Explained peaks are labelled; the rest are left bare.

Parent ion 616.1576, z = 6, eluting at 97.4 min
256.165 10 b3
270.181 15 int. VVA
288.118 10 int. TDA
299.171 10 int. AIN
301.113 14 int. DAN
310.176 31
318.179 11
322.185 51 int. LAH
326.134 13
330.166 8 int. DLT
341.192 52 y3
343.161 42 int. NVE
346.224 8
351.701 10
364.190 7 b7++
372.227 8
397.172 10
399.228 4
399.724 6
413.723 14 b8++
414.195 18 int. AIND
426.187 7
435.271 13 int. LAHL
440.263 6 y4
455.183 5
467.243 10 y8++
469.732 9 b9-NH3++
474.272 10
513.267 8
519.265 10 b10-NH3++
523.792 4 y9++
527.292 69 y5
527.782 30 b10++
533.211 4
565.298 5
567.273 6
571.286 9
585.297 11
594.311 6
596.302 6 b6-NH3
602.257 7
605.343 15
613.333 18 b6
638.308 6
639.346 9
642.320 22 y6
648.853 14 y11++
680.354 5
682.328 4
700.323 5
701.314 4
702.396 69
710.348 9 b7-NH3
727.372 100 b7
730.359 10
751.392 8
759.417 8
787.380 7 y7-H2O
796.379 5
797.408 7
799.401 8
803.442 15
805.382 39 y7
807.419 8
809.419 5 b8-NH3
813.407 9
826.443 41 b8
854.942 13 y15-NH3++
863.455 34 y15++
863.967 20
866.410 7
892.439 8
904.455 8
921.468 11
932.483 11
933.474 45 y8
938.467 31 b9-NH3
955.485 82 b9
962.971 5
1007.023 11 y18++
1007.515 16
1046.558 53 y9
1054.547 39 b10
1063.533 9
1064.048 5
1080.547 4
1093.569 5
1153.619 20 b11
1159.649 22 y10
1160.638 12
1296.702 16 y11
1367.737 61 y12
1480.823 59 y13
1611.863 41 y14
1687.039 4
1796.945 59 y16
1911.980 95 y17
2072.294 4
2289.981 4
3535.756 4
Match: AALKNDNVEVVAINDLTDANMLAHLLKYDSVHGK 0.99
Mods: none; Chemical formula: C161H263N45O52S; Bond coverage: 23 of 33; Protein: Glyceraldehyde-3-phosphate dehydrogenase (gap, A0AAX6BS42); Taxon: Priestia megaterium; Neutral mass: 3690.902 Da

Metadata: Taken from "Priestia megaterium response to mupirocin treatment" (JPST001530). This one is from Priestia megaterium NBRC 15308 = ATCC 14581. Proteomic analysis of Priestia megaterium cells on a Q Exactive mass spectrometer. Recorded for this sample: strain: NBRC 15308 (ATCC 14581). For digestion, trypsin was used. Data were collected on Q Exactive.